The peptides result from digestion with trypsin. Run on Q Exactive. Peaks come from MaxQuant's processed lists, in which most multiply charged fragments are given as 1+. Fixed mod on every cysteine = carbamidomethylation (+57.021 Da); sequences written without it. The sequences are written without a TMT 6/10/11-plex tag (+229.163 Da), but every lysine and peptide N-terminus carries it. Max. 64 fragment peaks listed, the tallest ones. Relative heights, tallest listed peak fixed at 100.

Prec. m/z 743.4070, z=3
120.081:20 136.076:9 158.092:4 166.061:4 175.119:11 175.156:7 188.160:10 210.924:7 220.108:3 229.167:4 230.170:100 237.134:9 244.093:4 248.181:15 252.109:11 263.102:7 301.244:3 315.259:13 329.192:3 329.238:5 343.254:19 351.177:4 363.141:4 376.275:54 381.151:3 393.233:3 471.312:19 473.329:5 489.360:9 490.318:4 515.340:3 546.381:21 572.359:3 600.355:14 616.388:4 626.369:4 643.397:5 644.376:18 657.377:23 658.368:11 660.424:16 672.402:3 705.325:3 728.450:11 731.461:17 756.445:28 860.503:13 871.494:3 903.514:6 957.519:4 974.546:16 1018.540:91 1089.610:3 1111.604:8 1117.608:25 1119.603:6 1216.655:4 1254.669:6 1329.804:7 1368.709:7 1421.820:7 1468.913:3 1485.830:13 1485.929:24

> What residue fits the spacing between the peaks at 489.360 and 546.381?
Gap 57.021: glycine (G), residue mass 57.021.

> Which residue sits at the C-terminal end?
K, that is, lysine.

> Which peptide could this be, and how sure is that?
IQEGVFDVHNEANGIK
Reliability: almost certain
Lower-ranked matches: none in contention

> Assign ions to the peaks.
cleaved tag 230.17, b7 1018.54, y1 376.28, b5 756.45, b8 1117.61, b4 657.38, y3 546.38, immonium F 120.08, b1 343.25, b2 471.31, y5 731.46, y4 660.42, y7 974.55, b3 600.36, a1 315.26, y6 860.50, internal HN 252.11, a5 728.45, internal VH 237.13, y2 489.36, y8 1111.60, b10 1368.71, internal FD 263.10, b9 1254.67, b6 903.51, y4-NH3 643.40, y7-NH3 957.52, internal VHN 351.18, internal HNE-H2O 363.14, internal NE 244.09, internal HNE 381.15, a8 1089.61, a3 572.36

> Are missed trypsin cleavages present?
The peptide contains none.

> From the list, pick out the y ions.
y1, y2, y3, y4, y5, y6, y7 and y8.